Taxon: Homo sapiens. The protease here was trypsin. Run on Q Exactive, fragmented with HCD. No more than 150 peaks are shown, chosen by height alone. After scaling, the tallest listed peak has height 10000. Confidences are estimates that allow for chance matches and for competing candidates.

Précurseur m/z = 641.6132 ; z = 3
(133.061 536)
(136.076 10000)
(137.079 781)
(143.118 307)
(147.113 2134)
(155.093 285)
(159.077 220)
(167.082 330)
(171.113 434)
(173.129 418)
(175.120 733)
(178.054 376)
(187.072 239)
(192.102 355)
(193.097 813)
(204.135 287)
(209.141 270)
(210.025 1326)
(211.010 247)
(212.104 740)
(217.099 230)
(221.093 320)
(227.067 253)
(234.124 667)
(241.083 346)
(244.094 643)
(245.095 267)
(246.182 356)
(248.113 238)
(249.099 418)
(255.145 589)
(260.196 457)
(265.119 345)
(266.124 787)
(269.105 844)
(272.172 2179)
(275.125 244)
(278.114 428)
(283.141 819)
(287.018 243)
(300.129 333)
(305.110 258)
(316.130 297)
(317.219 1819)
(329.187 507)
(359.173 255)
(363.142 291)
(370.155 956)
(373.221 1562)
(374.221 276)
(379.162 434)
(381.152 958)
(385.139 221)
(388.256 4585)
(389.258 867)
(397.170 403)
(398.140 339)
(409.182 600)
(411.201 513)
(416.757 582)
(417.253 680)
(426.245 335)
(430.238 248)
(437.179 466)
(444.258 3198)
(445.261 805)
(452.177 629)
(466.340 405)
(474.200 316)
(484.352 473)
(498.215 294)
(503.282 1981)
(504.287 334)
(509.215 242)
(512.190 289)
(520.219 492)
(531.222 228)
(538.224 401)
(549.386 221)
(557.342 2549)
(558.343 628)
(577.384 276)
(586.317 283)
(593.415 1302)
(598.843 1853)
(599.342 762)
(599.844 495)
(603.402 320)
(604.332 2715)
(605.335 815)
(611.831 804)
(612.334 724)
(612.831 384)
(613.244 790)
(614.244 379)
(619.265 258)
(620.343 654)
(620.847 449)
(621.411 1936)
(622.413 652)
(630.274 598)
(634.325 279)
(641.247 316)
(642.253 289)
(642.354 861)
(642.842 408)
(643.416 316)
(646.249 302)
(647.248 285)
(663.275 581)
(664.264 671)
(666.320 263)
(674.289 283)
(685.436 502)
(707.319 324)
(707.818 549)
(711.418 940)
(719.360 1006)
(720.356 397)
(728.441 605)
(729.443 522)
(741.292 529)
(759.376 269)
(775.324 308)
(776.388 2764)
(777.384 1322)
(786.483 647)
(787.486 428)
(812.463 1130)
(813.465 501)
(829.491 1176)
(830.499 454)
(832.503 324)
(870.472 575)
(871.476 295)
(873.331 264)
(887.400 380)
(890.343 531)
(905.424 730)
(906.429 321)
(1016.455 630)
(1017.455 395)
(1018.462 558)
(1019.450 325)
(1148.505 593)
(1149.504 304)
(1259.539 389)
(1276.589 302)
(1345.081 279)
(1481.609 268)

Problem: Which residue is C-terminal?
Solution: Lysine (K)

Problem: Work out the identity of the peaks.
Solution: 147.11 y1 +K, 260.20 y2 +L, 317.22 y3 +G, 388.26 y4 +A, 503.28 y5 +D, 604.33 y6 +T, 719.36 y7 +D, 776.39 y8 +G, 905.42 y9 +E, 1148.51 y11 +DQ, 707.32 y13(2+) +HQ, 278.11 b3 +GGY, 379.16 b4 +T, 775.32 b7 +MHQ, 890.34 b8 +D, 586.32 y6-H2O, 887.40 y9-H2O, 1016.46 y10-NH3, 1259.54 y12-NH3, 630.27 y12-NH3(2+), 873.33 b8-NH3, 244.09 internal DAG, 370.16 internal TMH, 381.15 internal HQD, 498.22 internal TMHQ, 509.22 internal HQDQ, 512.19 internal MHQD, 136.08 immonium Y, 137.08 immonium Y+i, 245.10 internal DAG+i, 389.26 y4+i, 504.29 y5+i, 605.34 y6+i, 707.82 y13(2+)+i, 777.38 y8+i, 906.43 y9+i, 1017.46 y10-NH3+i, 1149.50 y11+i

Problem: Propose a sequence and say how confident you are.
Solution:
#1 GGYTMHQDQEGDTDAGLK | 99%